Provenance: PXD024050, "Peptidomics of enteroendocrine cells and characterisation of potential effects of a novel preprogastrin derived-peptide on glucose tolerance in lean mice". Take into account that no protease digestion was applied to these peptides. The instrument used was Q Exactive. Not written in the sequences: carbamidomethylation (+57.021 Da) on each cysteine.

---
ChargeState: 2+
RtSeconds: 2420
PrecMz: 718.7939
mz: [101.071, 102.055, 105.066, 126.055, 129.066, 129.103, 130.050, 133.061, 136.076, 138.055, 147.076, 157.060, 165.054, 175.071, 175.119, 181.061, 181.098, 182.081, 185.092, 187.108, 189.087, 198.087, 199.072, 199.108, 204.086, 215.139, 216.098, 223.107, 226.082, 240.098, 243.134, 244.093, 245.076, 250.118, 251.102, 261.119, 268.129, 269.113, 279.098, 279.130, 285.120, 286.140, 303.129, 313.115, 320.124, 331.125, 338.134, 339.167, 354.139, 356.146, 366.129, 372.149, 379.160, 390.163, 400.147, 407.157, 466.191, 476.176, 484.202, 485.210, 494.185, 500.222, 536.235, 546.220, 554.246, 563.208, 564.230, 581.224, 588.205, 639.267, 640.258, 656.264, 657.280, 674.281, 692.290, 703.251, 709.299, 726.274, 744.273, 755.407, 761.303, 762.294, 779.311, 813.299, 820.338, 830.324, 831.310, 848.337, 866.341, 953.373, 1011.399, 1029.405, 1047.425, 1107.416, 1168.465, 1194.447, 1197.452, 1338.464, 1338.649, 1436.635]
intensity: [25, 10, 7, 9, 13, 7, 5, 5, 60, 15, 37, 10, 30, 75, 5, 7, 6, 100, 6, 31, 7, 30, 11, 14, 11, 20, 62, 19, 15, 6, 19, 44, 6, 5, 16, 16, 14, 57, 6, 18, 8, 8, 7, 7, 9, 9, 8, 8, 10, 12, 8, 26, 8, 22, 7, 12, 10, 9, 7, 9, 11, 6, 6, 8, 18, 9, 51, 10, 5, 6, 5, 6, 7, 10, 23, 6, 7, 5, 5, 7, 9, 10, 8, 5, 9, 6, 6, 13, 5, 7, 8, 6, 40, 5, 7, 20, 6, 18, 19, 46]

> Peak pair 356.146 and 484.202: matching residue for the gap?
For a gap of 128.056, the match is glutamine (Q), with residue mass 128.059.

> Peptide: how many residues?
It has 13 residues.

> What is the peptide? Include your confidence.
SSSQPTSYDQSSY, probability 99%

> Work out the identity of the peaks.
182.08 -> y1, 175.07 -> b2, 136.08 -> imm Y, 269.11 -> y2, 564.23 -> internal-PTSYD, 244.09 -> b3-H2O, 1047.43 -> y9, 147.08 -> a2, 372.15 -> b4-H2O, 101.07 -> imm Q, 692.29 -> internal-PTSYDQ, 390.16 -> b4, 251.10 -> y2-H2O, 268.13 -> internal-PTS-H2O, 356.15 -> y3, 407.16 -> internal-YDQ, 494.19 -> internal-SYDQ, 466.19 -> y4-H2O, 581.22 -> y5-H2O, 157.06 -> b2-H2O, 762.29 -> y6, 331.13 -> internal-DQS, 820.34 -> b8-H2O, 286.14 -> internal-PTS, 285.12 -> internal-SSQ-H2O, 338.13 -> y3-H2O, 366.13 -> internal-SYD, 313.12 -> internal-DQS-H2O, 1168.47 -> b11, 303.13 -> internal-SSQ, 657.28 -> b7-H2O, 484.20 -> y4, 953.37 -> b9, 1029.41 -> y9-H2O, 831.31 -> y7-H2O